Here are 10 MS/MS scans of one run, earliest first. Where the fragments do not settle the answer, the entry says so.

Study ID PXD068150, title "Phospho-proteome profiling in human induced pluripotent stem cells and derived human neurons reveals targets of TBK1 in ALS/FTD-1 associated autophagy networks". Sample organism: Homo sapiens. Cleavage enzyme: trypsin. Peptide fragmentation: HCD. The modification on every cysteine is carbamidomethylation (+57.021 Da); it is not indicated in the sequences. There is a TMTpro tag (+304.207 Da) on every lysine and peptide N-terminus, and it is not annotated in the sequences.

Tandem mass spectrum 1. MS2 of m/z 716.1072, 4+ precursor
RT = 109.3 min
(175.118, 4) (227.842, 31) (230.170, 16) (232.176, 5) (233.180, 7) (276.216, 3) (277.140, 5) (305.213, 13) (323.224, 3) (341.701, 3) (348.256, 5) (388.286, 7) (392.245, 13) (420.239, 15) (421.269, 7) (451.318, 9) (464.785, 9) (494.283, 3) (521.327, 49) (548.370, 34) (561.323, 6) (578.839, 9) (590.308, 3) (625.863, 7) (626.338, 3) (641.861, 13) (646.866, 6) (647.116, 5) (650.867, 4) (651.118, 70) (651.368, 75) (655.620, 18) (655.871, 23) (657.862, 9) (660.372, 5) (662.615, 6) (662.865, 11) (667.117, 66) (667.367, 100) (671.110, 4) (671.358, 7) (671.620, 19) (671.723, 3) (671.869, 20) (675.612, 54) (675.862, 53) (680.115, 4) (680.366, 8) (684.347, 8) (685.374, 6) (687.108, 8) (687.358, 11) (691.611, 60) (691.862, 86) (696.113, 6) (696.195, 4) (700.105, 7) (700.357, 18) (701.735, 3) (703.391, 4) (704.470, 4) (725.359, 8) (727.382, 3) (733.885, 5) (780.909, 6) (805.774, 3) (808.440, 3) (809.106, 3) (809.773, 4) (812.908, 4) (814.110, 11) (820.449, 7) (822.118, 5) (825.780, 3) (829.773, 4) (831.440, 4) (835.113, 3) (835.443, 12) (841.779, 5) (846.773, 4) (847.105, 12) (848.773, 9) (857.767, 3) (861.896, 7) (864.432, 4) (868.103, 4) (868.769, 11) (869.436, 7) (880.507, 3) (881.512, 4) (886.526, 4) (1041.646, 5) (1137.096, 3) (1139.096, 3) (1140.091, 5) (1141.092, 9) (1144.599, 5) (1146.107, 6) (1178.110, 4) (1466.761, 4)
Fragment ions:
  451.318 y1
  548.370 y2
  704.470 y3
  421.269 y4++
  464.785 y5++
  1041.646 y6
  521.327 y6++
  578.839 y7++
  420.239 b1
  657.862 b6++
  641.861 y9-H3PO4++
  725.359 y10-H3PO4++
  590.308 b3-CH4SO
  703.391 b4-CH4SO
  861.896 b10-H3PO4++
  392.245 a1
  691.611 p-H3PO4++++
  700.105 p-CH4SO++++
  305.213 tag ion
  691.862 p-H3PO4++++ isotope
  700.357 p-CH4SO++++ isotope
First choice: DM(ox)SLKDS(ph)GS(ph)DLSHRPK (85%); else DM(ox)S(ph)LKDS(ph)GSDLSHRPK (10%); else DM(ox)S(ph)LKDSGS(ph)DLSHRPK (5%)
These differ only in where the modification sits.
Mods: oxidation on M2, phosphorylation on S7 and phosphorylation on S9

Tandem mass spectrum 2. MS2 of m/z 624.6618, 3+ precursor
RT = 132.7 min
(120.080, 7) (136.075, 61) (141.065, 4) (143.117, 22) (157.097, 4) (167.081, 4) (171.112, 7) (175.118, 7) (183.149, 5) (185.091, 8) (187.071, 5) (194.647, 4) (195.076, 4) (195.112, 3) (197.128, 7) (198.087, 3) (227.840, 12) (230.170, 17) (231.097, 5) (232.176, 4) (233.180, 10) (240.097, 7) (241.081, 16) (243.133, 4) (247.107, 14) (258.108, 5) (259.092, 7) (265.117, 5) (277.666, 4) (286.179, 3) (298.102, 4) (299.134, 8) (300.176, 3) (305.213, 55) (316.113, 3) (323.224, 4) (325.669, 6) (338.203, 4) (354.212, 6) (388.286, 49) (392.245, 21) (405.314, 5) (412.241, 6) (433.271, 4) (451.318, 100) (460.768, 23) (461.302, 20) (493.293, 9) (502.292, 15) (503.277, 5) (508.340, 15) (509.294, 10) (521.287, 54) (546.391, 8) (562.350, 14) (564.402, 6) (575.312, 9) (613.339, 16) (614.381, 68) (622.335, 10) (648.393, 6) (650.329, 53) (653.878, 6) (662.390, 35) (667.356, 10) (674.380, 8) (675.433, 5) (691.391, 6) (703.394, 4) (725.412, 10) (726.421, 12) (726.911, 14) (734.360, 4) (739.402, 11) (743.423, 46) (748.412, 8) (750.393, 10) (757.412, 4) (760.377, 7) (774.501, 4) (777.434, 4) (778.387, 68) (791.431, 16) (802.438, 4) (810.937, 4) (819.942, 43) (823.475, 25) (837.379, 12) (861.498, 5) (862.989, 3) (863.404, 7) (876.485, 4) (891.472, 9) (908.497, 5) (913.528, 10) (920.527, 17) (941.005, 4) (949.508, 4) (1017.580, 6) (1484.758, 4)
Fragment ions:
  175.118 y1
  613.339 y7
  726.421 y8
  823.475 y9
  412.241 y9++
  920.527 y10
  460.768 y10++
  1017.580 y11
  509.294 y11++
  433.271 b1
  354.212 y3-NH3
  502.292 b2-H3PO4
  757.412 b5-H3PO4
  837.379 b5-H2O
  305.213 tag ion
First choice: QS(ph)PASPPPLGGGAPVR (85%); else QSPAS(ph)PPPLGGGAPVR (5%)
These differ only in where the modification sits.
Mods: phosphorylation on S2
Likely co-fragmented peptide: SEEQLKEEGIEYK, charge 4, m/z 624.35; its peaks: y1 451.318, b2 521.287, y2 614.381, b3 650.329, y3 743.423, b4 778.387, b5 891.472, y5 913.528

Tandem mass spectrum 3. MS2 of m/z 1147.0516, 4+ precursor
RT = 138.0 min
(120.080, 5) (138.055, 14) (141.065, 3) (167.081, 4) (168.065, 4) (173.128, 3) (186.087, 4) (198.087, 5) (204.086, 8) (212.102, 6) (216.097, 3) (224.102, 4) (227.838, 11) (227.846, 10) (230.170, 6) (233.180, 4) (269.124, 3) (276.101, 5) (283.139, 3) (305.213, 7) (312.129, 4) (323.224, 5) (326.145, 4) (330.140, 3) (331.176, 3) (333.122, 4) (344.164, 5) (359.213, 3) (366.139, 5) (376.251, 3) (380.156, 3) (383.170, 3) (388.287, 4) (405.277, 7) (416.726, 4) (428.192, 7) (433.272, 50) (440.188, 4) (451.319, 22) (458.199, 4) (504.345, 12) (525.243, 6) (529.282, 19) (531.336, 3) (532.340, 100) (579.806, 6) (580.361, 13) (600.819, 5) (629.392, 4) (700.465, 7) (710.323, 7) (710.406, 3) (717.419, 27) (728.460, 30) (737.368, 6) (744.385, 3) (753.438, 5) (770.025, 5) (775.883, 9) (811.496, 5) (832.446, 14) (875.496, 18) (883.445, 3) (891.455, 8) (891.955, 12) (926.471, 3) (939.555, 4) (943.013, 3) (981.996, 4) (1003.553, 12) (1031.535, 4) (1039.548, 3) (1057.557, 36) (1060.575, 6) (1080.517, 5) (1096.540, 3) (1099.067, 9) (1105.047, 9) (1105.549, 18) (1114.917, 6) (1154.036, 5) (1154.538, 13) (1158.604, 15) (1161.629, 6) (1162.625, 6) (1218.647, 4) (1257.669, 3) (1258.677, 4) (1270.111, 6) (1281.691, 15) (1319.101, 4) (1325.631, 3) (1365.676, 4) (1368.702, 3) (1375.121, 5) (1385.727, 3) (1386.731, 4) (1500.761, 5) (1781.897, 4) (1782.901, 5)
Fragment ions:
  451.319 y1
  580.361 y2
  717.419 y3
  359.213 y3++
  832.446 y4
  416.726 y4++
  1057.557 y6
  529.282 y6++
  1158.604 y7
  579.806 y7++
  1257.669 y8
  1385.727 y9
  1781.897 y13
  891.455 y13++
  1154.036 y18++
  433.272 b1
  532.340 b2
  629.392 b3
  728.460 b4
  875.496 b5
  1003.553 b6
  1060.575 b7
  1161.629 b8
  1218.647 b9
  1365.676 b10
  1039.548 y6-H2O
  1368.702 y9-NH3
  1105.047 y18-H3PO4++
  811.496 b5-CH4SO
  939.555 b6-CH4SO
  405.277 a1
  504.345 a2
  700.465 a4
  186.087 int. QG
  198.087 int. SQ-H2O
  212.102 int. PGG
  216.097 int. SQ
  276.101 int. M(ox)Q
  283.139 int. QPG
  330.140 int. QGGS
  333.122 int. M(ox)QG
  344.164 int. PVM(ox)
  525.243 int. PGQNQ
  120.080 F immonium
  305.213 tag ion
  891.955 y13++ isotope
  1105.549 y18-H3PO4++ isotope
  1154.538 y18++ isotope
  1162.625 b8 isotope
  1258.677 y8 isotope
  1386.731 y9 isotope
  1782.901 y13 isotope
First choice: QVPVM(ox)QGTGM(ox)QGASIQGGSQPGGFS(ph)PGQNQVTPQDHEK (98%)
Mods: oxidation on M5, oxidation on M10 and phosphorylation on S25

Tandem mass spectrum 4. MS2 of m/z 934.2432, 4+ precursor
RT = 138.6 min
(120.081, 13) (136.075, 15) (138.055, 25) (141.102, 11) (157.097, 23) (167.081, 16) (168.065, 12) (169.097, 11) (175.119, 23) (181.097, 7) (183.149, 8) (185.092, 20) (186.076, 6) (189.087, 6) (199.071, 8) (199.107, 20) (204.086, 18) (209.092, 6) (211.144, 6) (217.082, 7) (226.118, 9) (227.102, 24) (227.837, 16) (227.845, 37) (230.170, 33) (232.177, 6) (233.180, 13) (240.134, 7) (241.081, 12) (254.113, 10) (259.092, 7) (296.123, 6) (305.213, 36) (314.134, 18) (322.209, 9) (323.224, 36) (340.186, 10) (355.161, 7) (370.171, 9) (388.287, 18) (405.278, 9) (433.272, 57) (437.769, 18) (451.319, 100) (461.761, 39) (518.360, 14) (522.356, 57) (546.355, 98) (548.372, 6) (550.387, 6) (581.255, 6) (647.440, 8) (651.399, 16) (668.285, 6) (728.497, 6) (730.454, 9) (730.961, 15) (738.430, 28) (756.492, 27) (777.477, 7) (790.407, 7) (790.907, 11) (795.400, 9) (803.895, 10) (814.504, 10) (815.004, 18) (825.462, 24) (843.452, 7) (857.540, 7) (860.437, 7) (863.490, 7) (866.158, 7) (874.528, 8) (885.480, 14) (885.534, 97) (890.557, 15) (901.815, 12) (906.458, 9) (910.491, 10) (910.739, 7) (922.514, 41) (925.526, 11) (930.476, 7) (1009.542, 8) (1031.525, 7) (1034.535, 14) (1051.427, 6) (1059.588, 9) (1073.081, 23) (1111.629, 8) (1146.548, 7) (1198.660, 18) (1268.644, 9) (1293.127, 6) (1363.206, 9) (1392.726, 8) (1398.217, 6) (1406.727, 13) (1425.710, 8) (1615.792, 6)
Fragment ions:
  451.319 y1
  522.356 y2
  651.399 y3
  738.430 y4
  825.462 y5
  922.514 y6
  461.761 y6++
  1009.542 y7
  795.400 y12++
  1034.535 y17++
  1268.644 y22++
  433.272 b1
  546.355 b2
  756.492 b4
  885.534 b5
  1111.629 b7
  1198.660 b8
  1073.081 b18++
  1363.206 b23++
  1406.727 b24++
  1398.217 b24-NH3++
  405.278 a1
  518.360 a2
  728.497 a4
  857.540 a5
  141.102 int. PA-CO
  157.097 int. VG
  167.081 int. SP-H2O
  169.097 int. PA
  183.149 int. LP-CO
  185.092 int. SP
  189.087 int. ES-CO
  199.071 int. ES-H2O
  199.107 int. EP-CO
  209.092 int. EP-H2O
  211.144 int. LP
  217.082 int. ES
  226.118 int. PQ
  227.102 int. EP
  241.081 int. EE-H2O
  259.092 int. EE
  296.123 int. PES-H2O
  314.134 int. PES
  340.186 int. PLE
  355.161 int. PQE
  370.171 int. PSGQ
  581.255 int. PPQEE
  668.285 int. PPQEES
  305.213 tag ion
First choice: QLPLEPESPSGQVGPRPAPPQEESPSSEAK (99%)
Mods: only the fixed ones

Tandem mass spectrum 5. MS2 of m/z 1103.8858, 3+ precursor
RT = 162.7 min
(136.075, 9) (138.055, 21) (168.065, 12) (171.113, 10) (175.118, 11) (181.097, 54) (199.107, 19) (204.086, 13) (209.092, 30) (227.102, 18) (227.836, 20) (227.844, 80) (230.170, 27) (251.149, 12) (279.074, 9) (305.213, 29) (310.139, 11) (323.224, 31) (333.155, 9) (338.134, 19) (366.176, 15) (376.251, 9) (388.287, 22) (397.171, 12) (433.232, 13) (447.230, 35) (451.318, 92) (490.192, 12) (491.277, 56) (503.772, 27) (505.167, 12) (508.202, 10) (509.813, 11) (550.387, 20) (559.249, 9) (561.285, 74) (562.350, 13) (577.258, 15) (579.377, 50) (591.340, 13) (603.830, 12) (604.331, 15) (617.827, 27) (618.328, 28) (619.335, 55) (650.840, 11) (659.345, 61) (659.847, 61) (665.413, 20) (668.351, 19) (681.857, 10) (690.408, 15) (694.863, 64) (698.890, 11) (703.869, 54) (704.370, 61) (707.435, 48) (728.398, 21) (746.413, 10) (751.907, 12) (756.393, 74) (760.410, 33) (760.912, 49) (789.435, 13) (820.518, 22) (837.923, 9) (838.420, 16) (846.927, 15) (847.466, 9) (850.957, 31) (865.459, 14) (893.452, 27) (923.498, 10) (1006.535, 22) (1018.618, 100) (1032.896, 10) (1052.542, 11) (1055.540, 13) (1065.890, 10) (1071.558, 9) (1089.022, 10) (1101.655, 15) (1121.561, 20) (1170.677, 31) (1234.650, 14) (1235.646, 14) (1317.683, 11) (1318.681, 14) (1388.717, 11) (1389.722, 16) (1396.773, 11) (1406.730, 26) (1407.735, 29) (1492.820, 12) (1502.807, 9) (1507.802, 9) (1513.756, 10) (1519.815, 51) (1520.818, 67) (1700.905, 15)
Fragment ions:
  451.318 y1
  579.377 y2
  707.435 y3
  820.518 y4
  1018.618 y6
  509.813 y6++
  376.251 b1
  491.277 b2
  619.335 b3
  756.393 b4
  893.452 b5
  447.230 b5++
  1006.535 b6
  503.772 b6++
  1121.561 b7
  561.285 b7++
  1234.650 b8
  617.827 b8++
  668.351 b9++
  1406.730 b10
  703.869 b10++
  1519.815 b11
  760.410 b11++
  562.350 y2-NH3
  690.408 y3-NH3
  1101.655 y7-H3PO4
  846.927 y12-H3PO4++
  1317.683 b9-H2O
  659.345 b9-H2O++
  1388.717 b10-H2O
  694.863 b10-H2O++
  591.340 a3
  728.398 a4
  865.459 a5
  171.113 int. PT-CO
  181.097 int. PT-H2O
  199.107 int. PT
  209.092 int. PE-H2O
  227.102 int. PE
  251.149 int. HL
  279.074 int. T(ph)P
  366.176 int. HLD
  305.213 tag ion
  618.328 b8++ isotope
  659.847 b9-H2O++ isotope
  704.370 b10++ isotope
  760.912 b11++ isotope
  1235.646 b8 isotope
  1318.681 b9-H2O isotope
  1389.722 b10-H2O isotope
  1407.735 b10 isotope
  1520.818 b11 isotope
First choice: ADQHHLDLTALPTPES(ph)T(ph)PTLQQK (70%); else ADQHHLDLTALPT(ph)PEST(ph)PTLQQK (25%)
These differ only in where the modification sits.

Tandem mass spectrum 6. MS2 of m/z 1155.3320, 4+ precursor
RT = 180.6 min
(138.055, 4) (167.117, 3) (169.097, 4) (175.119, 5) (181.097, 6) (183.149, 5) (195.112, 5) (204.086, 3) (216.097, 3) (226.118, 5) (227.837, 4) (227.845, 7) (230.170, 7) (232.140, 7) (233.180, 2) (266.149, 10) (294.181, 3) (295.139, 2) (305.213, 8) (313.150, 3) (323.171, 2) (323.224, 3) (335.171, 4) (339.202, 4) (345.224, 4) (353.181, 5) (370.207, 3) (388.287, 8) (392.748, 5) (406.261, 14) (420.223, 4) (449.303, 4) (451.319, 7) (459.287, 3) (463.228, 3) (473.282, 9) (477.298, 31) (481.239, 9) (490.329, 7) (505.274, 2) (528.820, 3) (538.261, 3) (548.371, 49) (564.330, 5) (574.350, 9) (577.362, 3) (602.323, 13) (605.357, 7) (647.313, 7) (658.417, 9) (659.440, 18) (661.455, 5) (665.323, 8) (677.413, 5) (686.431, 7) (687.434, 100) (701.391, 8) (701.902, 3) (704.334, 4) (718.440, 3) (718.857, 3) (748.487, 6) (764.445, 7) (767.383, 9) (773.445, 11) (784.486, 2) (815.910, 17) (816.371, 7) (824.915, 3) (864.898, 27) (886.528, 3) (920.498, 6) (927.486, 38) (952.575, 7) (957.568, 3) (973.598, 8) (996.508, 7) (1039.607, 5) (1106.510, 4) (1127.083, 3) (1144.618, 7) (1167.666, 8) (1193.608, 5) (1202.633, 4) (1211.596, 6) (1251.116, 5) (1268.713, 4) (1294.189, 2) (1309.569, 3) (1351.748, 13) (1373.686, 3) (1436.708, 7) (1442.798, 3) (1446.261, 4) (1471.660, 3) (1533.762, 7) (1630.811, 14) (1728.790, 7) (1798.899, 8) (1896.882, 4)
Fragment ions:
  175.119 y1
  232.140 y2
  345.224 y3
  473.282 y4
  602.323 y5
  701.391 y6
  927.486 y8
  1309.569 y11
  816.371 y14++
  1728.790 y15
  864.898 y15++
  1896.882 y17
  1193.608 y19++
  406.261 b1
  477.298 b2
  574.350 b3
  687.434 b4
  784.486 b5
  952.575 b7
  1039.607 b8
  1167.666 b9
  1268.713 b10
  996.508 y9-H3PO4
  1211.596 y11-H3PO4
  1436.708 y13-H3PO4
  718.857 y13-H3PO4++
  1533.762 y14-H3PO4
  767.383 y14-H3PO4++
  1630.811 y15-H3PO4
  815.910 y15-H3PO4++
  1798.899 y17-H3PO4
  1144.618 y19-H3PO4++
  459.287 b2-H2O
  1351.748 b11-H3PO4
  449.303 a2
  659.440 a4
  167.117 int. PP-CO
  169.097 int. AP
  195.112 int. PP
  216.097 int. SQ
  226.118 int. PQ
  266.149 int. PPA
  295.139 int. PQS-H2O
  313.150 int. PQS
  323.171 int. PPQ
  339.202 int. PLQ
  353.181 int. PPAS
  420.223 int. PPPQ
  481.239 int. PPASQ
  490.329 int. GK
  538.261 int. PPQSQ
  658.417 int. GKPA
  305.213 tag ion
First choice: TAPLPPASQTT(ph)PLQM(ox)ALNGKPAPPPQSQS(ph)PEVEQLGR (95%)
Mods: phosphorylation on T11, oxidation on M15 and phosphorylation on S29

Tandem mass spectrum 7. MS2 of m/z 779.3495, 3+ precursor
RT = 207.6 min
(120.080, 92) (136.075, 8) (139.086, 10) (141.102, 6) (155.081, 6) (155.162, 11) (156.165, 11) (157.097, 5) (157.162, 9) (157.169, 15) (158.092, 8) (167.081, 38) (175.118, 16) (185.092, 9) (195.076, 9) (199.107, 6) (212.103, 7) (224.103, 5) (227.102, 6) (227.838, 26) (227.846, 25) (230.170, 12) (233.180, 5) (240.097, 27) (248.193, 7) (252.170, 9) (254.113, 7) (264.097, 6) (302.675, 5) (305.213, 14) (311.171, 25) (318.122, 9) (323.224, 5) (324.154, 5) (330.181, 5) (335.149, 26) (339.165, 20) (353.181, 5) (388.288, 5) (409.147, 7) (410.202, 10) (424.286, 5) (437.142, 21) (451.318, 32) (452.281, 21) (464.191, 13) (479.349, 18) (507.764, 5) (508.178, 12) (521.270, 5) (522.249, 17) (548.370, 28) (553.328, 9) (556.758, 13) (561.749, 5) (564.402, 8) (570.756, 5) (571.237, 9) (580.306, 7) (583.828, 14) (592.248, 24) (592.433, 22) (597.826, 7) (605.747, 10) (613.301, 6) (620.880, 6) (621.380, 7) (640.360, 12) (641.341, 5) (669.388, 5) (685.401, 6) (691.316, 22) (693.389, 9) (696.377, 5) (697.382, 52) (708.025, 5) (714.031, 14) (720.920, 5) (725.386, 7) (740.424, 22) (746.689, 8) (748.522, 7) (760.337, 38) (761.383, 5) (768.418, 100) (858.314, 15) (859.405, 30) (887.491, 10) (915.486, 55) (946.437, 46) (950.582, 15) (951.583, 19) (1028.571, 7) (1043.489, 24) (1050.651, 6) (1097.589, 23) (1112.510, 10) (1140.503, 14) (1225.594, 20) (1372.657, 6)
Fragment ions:
  175.118 y1
  335.149 y2
  464.191 y3
  592.248 y4
  691.316 y5
  858.314 y6
  571.237 y9++
  452.281 b1
  553.328 b2
  640.360 b3
  697.382 b4
  768.418 b5
  915.486 b6
  1028.571 b7
  158.092 y1-NH3
  318.122 y2-NH3
  760.337 y6-H3PO4
  859.405 y7-H3PO4
  946.437 y8-H3PO4
  1043.489 y9-H3PO4
  522.249 y9-H3PO4++
  605.747 y10-H3PO4++
  1097.589 b8-H3PO4
  424.286 a1
  669.388 a4
  740.424 a5
  887.491 a6
  746.689 p-H3PO4+++
  157.097 int. PS-CO
  167.081 int. PS-H2O
  185.092 int. PS
  120.080 F immonium
  305.213 tag ion
First choice: FTSGAFLS(ph)PSVS(ph)VQECR (99%)
Mods: phosphorylation on S8 and phosphorylation on S12

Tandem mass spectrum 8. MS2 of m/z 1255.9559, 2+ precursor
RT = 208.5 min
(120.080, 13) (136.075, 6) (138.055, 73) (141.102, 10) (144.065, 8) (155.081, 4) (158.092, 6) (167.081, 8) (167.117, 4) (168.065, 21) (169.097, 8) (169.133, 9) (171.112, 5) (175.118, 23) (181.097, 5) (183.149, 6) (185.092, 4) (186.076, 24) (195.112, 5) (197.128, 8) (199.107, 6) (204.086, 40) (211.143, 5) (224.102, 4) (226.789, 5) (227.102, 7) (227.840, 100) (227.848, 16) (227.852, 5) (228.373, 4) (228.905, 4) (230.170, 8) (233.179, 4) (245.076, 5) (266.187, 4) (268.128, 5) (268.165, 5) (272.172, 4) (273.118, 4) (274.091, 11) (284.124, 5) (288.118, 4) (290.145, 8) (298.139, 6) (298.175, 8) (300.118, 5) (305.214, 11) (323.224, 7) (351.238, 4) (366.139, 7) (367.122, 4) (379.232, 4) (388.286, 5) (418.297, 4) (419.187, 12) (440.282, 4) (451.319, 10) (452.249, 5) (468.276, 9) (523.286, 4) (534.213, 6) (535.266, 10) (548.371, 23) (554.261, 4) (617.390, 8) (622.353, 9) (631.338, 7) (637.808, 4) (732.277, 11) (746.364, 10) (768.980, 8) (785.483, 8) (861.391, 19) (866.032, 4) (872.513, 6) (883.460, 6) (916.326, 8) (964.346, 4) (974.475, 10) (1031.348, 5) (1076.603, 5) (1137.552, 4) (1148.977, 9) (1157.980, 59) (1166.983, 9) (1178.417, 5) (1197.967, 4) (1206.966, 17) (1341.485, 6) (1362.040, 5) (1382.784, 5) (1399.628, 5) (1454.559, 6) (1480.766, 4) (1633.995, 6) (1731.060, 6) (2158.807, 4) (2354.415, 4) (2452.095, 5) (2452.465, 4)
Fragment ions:
  175.118 y1
  290.145 y2
  419.187 y3
  534.213 y4
  468.276 b1
  631.338 b2
  746.364 b3
  861.391 b4
  974.475 b5
  1399.628 b8
  158.092 y1-NH3
  273.118 y2-NH3
  732.277 y6-H3PO4
  440.282 a1
  1206.966 p-H3PO4++
  120.080 F immonium
  136.075 Y immonium
  305.214 tag ion
First choice: YYDDIYFDS(ph)DS(ph)EDEDR (98%)
Mods: phosphorylation on S9 and phosphorylation on S11

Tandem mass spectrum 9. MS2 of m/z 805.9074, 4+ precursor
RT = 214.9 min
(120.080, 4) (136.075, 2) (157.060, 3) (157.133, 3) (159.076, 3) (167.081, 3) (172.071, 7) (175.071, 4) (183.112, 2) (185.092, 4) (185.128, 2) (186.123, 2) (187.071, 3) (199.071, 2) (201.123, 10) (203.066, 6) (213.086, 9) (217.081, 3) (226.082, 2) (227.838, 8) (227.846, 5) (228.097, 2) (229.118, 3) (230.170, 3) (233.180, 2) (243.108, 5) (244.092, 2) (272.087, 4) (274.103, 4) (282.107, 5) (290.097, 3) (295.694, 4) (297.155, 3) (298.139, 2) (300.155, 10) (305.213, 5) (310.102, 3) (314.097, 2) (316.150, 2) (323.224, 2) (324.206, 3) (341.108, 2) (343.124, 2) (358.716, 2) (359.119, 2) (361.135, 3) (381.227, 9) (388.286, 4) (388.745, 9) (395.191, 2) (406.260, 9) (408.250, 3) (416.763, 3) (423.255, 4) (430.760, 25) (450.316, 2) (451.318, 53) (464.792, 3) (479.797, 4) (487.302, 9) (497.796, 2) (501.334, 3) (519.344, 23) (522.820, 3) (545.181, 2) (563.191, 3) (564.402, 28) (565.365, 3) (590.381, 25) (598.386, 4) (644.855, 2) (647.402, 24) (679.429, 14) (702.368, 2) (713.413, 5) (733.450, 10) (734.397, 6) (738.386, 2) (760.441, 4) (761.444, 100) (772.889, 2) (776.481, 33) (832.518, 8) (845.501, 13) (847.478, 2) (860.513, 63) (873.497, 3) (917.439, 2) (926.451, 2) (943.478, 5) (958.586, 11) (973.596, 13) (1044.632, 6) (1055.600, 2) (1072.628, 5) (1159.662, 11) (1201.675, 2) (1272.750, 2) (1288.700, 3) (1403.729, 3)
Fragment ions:
  451.318 y1
  564.402 y2
  679.429 y3
  776.481 y4
  388.745 y4++
  943.478 y5
  406.260 b1
  519.344 b2
  590.381 b3
  647.402 b4
  761.444 b5
  860.513 b6
  973.596 b7
  1044.632 b8
  1159.662 b9
  1272.750 b10
  845.501 y5-H3PO4
  926.451 y5-NH3
  423.255 y5-H3PO4++
  958.586 y6-H3PO4
  479.797 y6-H3PO4++
  1072.628 y7-H3PO4
  1201.675 y8-H3PO4
  1288.700 y9-H3PO4
  644.855 y9-H3PO4++
  1403.729 y10-H3PO4
  702.368 y10-H3PO4++
  501.334 b2-H2O
  733.450 a5
  832.518 a6
  157.060 int. SS-H2O
  157.133 int. LA-CO
  159.076 int. SA
  172.071 int. GN
  175.071 int. SS
  183.112 int. LS-H2O
  185.092 int. PD-CO
  185.128 int. LA
  187.071 int. AD
  199.071 int. SE-H2O
  201.123 int. LS
  203.066 int. SD
  213.086 int. PD
  217.081 int. SE
  226.082 int. EN-H2O
  229.118 int. DL
  243.108 int. AGN
  244.092 int. EN
  272.087 int. SDS-H2O
  274.103 int. SAD
  290.097 int. SDS
  298.139 int. DLS-H2O
  300.155 int. IAD
  316.150 int. DLS
  361.135 int. DSSA
  305.213 tag ion
First choice: TLAGNVIADLSDSSADSENLS(ph)PDIK (99%)
Mods: phosphorylation on S21

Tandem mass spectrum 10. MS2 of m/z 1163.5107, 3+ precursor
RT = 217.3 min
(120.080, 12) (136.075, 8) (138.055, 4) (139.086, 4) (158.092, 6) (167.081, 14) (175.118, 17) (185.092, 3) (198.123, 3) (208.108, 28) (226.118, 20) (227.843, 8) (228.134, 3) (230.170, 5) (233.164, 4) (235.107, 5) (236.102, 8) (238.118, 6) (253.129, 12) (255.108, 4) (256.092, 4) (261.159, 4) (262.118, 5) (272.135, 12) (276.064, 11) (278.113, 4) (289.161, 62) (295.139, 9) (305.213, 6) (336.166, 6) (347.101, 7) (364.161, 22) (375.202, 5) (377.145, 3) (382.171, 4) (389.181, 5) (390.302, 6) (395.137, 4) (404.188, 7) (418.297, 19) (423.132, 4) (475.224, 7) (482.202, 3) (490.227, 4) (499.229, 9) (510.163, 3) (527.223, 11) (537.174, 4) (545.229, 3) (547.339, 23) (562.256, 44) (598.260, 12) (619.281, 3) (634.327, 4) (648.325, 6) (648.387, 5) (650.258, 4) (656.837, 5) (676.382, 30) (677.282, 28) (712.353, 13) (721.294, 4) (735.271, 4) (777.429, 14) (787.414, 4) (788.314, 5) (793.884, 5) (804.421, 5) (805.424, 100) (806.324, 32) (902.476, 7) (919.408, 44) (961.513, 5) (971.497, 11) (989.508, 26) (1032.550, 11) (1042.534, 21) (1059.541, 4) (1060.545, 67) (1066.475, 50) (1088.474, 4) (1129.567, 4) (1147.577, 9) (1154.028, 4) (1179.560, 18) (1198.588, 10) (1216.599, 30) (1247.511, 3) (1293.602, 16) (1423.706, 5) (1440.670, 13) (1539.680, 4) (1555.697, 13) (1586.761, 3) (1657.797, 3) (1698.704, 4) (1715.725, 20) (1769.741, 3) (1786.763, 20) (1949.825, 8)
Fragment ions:
  175.118 y1
  289.161 y2
  404.188 y3
  475.224 y4
  238.118 y4++
  562.256 y5
  677.282 y6
  806.324 y7
  919.408 y8
  1066.475 y9
  1179.560 y10
  1293.602 y11
  1440.670 y12
  1555.697 y13
  1715.725 y14
  1786.763 y15
  1949.825 y16
  418.297 b1
  547.339 b2
  676.382 b3
  805.424 b4
  902.476 b5
  989.508 b6
  1060.545 b7
  1147.577 b8
  1539.680 b11
  158.092 y1-NH3
  272.135 y2-NH3
  545.229 y5-NH3
  788.314 y7-H2O
  1698.704 y14-NH3
  1769.741 y15-NH3
  787.414 b4-H2O
  971.497 b6-H2O
  1042.534 b7-H2O
  1129.567 b8-H2O
  1216.599 b9-H3PO4
  390.302 a1
  648.387 a3
  777.429 a4
  961.513 a6
  1032.550 a7
  167.081 int. PS-H2O
  185.092 int. PS
  198.123 int. PQ-CO
  226.118 int. PQ
  228.134 int. NL
  233.164 int. LF-CO
  235.107 int. YA
  261.159 int. LF
  262.118 int. FN
  276.064 int. CD
  347.101 int. ACD
  375.202 int. FNL
  377.145 int. DFN
  389.181 int. PQY
  395.137 int. YAC
  423.132 int. CDF
  490.227 int. DFNL
  510.163 int. YACD
  537.174 int. CDFN
  735.271 int. PQYACD
  120.080 F immonium
  136.075 Y immonium
  305.213 tag ion
First choice: LEEEPSASS(ph)PQYACDFNLFLEDSADNR (99%)
Mods: phosphorylation on S9